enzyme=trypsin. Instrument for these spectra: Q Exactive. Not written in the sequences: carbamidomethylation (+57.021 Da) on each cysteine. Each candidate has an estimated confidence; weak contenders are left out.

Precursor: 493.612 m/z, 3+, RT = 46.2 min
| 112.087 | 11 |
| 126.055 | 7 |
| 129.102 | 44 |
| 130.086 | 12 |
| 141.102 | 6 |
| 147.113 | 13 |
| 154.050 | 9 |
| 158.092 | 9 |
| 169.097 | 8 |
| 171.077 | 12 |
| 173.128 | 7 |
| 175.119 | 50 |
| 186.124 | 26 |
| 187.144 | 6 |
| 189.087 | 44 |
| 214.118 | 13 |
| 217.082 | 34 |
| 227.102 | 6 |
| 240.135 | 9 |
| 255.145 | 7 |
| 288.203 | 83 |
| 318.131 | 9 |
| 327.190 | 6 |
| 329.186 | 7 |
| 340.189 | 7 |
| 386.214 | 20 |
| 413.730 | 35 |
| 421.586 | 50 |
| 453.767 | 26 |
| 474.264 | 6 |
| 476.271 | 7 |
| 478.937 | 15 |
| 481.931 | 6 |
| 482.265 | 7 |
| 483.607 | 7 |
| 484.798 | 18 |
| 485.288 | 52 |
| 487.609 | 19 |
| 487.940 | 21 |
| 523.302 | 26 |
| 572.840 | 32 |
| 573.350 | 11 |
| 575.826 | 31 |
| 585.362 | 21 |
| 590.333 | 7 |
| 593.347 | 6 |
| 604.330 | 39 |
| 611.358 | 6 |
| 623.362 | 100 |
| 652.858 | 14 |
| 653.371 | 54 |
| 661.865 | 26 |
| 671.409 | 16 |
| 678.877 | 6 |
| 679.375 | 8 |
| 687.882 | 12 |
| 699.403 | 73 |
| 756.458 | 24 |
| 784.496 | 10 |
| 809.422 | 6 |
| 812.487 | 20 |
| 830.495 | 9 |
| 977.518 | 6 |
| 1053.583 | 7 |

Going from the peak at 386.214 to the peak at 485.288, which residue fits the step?
The gap equals 99.074 and corresponds to valine (V), which has a residue mass of 99.068.

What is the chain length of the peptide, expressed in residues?
14 amino acid residues.

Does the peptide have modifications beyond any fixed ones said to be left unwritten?
The answer is no.

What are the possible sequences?
1. SETVRPRPAVGGPR	99%

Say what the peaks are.
112.087 (imm(R-NH3)) | 141.102 (PA-CO internal) | 158.092 (y1-NH3) | 169.097 (PA internal) | 175.119 (y1) | 189.087 (a2) | 214.118 (VGG internal) | 217.082 (b2) | 255.145 (y2-NH3) | 318.131 (b3) | 327.190 (y7^2) | 386.214 (y4) | 413.730 (b7^2) | 421.586 (y12^3) | 453.767 (y9^2) | 485.288 (y5) | 487.609 (precursor-H2O^3) | 487.940 (precursor-NH3^3) | 523.302 (y10-NH3^2) | 572.840 (y11-NH3^2) | 575.826 (b11^2) | 604.330 (b12^2) | 623.362 (y12-NH3^2) | 652.858 (b13^2) | 653.371 (y7) | 687.882 (y13-NH3^2) | 809.422 (b7-NH3) | 977.518 (b9-NH3)